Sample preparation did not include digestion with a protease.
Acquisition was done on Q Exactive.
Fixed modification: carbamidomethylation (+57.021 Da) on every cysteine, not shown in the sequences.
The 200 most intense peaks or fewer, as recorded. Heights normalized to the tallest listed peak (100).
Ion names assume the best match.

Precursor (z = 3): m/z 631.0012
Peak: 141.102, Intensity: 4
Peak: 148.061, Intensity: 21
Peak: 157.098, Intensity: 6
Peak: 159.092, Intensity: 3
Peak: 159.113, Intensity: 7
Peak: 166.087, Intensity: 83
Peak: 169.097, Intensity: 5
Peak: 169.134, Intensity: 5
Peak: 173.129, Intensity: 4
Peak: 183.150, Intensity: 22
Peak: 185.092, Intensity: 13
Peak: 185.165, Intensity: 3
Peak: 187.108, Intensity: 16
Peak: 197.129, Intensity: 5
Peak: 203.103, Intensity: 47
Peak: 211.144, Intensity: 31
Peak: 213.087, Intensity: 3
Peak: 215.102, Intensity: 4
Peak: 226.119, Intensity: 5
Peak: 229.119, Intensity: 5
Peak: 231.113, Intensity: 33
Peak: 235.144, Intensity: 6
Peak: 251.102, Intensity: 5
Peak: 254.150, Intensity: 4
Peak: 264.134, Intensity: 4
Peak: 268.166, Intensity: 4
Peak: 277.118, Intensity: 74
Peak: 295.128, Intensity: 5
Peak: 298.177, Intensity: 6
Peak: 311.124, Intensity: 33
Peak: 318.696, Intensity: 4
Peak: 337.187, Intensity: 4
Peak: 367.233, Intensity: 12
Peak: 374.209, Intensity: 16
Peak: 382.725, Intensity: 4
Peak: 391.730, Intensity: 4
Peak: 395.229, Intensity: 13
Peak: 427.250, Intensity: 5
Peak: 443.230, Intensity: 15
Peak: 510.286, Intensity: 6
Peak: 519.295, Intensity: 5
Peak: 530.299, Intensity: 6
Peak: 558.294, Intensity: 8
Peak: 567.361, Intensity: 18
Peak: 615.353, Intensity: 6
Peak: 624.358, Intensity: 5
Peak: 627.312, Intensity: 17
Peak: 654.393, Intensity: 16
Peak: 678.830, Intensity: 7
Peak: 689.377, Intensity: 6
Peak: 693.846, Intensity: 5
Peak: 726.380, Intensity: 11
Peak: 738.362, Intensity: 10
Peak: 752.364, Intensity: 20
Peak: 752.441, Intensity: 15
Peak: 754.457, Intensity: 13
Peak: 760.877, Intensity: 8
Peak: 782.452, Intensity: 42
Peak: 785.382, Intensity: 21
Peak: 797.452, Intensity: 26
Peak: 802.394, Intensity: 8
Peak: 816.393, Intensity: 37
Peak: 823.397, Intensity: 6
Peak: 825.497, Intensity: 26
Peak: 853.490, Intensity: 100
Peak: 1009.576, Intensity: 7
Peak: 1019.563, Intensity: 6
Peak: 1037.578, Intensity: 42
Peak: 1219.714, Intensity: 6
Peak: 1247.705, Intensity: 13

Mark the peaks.
166.09 y1, 295.13 y2, 567.36 b5, 654.39 b6, 782.45 b7, 391.73 b7^2, 853.49 b8, 427.25 b8^2, 1037.58 b10, 519.30 b10^2, 1247.71 b12, 624.36 b12^2, 277.12 y2-18, 318.70 b6-18^2, 382.73 b7-18^2, 1019.56 b10-18, 510.29 b10-18^2, 615.35 b12-18^2, 754.46 a7, 825.50 a8, 1009.58 a10, 1219.71 a12, 141.10 internal-AP-28, 157.10 internal-PS-28, 159.11 internal-SV-28, 169.10 internal-AP, 183.15 internal-PL-28, 185.09 internal-PS, 187.11 internal-SV, 211.14 internal-PL, 229.12 internal-VE, 251.10 internal-YS, 298.18 internal-SPL, 374.21 internal-PLY, 395.23 internal-PSPL, 558.29 internal-PSPLY

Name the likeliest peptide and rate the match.
TPRVLSQAPSPLYSVEF
Confidence: very high, 99%

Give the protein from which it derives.
Lysosomal alpha-glucosidase (Gaa, P70699, Mus musculus), residues 197 to 213.

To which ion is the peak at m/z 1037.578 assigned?
The m/z 1037.578 peak is b10, meaning the first 10 residues (TPRVLSQAPS), charge 1+.